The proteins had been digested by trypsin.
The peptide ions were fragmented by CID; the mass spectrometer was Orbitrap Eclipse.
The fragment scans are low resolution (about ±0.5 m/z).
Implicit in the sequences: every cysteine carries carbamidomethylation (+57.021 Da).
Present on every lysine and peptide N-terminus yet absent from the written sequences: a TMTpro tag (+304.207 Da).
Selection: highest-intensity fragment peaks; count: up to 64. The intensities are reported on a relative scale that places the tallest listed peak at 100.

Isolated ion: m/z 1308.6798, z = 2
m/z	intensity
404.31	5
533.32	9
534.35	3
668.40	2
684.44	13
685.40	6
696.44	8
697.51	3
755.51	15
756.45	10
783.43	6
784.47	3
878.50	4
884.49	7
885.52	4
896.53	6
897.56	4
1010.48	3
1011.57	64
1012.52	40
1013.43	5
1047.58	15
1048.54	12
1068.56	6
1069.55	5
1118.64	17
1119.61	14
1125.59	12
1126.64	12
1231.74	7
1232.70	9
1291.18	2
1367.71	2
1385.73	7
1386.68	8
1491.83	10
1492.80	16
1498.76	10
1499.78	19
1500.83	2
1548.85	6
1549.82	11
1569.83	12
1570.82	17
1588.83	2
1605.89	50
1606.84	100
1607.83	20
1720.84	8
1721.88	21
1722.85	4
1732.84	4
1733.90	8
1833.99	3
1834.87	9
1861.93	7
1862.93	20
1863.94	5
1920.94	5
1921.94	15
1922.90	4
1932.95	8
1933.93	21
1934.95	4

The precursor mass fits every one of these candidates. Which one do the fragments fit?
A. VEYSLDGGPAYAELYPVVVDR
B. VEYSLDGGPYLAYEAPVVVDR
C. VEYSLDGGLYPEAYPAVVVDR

Candidate B: VEYSLDGGPYLAYEAPVVVDR.

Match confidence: 99%
Fragment ions: 404.31 b1, 533.32 b2, 534.35 b2 13C, 668.40 a3, 684.44 y6, 685.40 y6 13C, 696.44 b3, 697.51 b3 13C, 755.51 y7, 783.43 b4, 784.47 b4 13C, 878.50 b5-H2O, 884.49 y8, 885.52 y8 13C, 896.53 b5, 897.56 b5 13C, 1011.57 b6, 1012.52 b6 13C, 1047.58 y9, 1048.54 y9 13C, 1068.56 b7, 1069.55 b7 13C, 1118.64 y10, 1119.61 y10 13C, 1125.59 b8, 1231.74 y11, 1367.71 b10-H2O, 1385.73 b10, 1491.83 y13, 1498.76 b11, 1548.85 y14, 1569.83 b12, 1588.83 y15-NH3, 1605.89 y15, 1720.84 y16, 1732.84 b13, 1861.93 b14, 1920.94 y18, 1932.95 b15